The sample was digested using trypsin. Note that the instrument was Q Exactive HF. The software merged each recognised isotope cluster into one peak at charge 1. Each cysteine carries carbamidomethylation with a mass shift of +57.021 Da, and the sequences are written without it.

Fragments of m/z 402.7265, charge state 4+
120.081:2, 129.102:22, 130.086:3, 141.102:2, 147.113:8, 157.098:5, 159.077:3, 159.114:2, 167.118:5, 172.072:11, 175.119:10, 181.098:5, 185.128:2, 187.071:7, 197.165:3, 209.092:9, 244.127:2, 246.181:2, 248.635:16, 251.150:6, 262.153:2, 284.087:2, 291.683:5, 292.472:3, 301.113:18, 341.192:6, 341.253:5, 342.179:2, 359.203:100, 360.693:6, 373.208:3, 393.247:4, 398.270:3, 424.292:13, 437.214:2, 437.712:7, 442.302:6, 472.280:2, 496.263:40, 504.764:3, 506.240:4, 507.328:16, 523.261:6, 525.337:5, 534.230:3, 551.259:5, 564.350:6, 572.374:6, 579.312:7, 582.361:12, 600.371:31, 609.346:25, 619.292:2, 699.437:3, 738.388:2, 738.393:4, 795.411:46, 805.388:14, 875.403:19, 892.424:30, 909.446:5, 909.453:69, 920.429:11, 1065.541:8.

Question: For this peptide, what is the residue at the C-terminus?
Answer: That is arginine (R).

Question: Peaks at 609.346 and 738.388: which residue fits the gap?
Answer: For a gap of 129.042, the match is glutamate (E), with residue mass 129.043.

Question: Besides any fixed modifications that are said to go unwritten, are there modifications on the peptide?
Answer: No modification to report.

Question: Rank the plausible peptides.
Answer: KVLTTGVNGELHPSR [near certain, 99%]

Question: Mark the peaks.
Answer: 359.203 y3, 909.453 y8, 795.411 y7, 496.263 y4, 600.371 b6, 892.424 y8-NH3, 609.346 y5, 129.102 int GV-CO, 301.113 int NGE, 248.635 y4 2+, 424.292 b4-H2O, 582.361 b6-H2O, 172.072 int NG, 175.119 y1, 1065.541 y10, 187.071 int GE, 572.374 a6, 251.150 int LH, 341.192 y3-H2O, 360.693 y6-H2O 2+, 442.302 b4, 291.683 b6-H2O 2+, 157.098 int GV, 525.337 b5-H2O, 341.253 b3, 373.208 int LTTG, 159.077 int TG, 504.764 y9 2+, 699.437 b7, 738.388 y6, 342.179 y3-NH3, 262.153 y2, 437.214 int GELH

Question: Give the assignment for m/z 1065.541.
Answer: The peak at m/z 1065.541 comes from y10, that is, the last 10 residues (GVNGELHPSR), charge 1+.

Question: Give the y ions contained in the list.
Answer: y1, y2, y3, y4, y5, y6, y7, y8, y9 and y10.